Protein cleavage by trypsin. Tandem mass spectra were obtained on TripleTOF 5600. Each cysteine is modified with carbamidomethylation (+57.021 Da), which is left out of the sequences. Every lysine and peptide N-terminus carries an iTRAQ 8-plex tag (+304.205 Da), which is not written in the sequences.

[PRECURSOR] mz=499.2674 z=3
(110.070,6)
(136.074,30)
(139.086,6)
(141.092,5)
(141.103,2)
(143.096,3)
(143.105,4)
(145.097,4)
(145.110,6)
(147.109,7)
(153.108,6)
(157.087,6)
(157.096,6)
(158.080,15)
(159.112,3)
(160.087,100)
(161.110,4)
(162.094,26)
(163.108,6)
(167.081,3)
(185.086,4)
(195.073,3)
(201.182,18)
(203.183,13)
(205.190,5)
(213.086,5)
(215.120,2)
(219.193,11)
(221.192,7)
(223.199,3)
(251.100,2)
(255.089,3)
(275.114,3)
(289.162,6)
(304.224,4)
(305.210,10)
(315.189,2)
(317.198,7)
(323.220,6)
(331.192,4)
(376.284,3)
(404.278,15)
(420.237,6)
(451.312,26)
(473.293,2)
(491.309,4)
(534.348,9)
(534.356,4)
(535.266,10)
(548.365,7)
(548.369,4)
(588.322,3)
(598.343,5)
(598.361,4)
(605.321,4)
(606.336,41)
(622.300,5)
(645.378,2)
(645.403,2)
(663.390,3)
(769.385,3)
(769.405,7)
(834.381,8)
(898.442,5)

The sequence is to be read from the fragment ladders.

The precursor ion at m/z 499.2674 carries charge 3+, so its neutral mass is 1494.780 Da.

b ions in order from the N-terminus, measured from a proton (1.007):
b1 404.278: +403.271 = V with the terminal +304.21
b2 491.309: +87.031 = S
b3 606.336: +115.027 = D
b4 769.405: +163.069 = Y
b5 898.442: +129.037 = E
Step from the final b ion to the whole peptide (MH+ - H2O): 579.34 = a gap that could be K(+304.21) + M(+15.99)

From these steps alone: VSDYE{579.34}.

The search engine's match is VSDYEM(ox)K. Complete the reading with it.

The gap of 579.34 is M(ox)K(itraq8), calculated 579.336.
Calculated mass 1494.785 Da; observed 1494.780 Da.

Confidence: 0.99
Explained peaks: 136.074 = immonium Y, 305.210 = tag ion, 376.284 = a1, 404.278 = b1, 451.312 = y1, 473.293 = b2-H2O, 491.309 = b2, 534.348 = y2-CH4SO, 588.322 = b3-H2O, 598.343 = y2, 606.336 = b3, 663.390 = y3-CH4SO, 769.405 = b4, 898.442 = b5